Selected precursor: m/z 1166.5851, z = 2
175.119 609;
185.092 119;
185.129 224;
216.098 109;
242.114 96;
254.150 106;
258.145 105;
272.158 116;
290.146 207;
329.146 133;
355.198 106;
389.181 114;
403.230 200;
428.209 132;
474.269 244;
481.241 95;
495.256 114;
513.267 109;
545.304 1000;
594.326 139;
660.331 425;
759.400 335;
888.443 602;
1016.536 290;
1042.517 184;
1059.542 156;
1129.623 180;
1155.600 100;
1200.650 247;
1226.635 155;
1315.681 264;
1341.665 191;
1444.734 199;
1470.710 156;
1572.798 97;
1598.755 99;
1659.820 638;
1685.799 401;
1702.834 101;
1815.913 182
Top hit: no reliable match
Precursor neutral mass: 2331.156 Da

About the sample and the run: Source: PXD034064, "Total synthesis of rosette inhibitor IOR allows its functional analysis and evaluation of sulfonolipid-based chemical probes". enzyme=trypsin.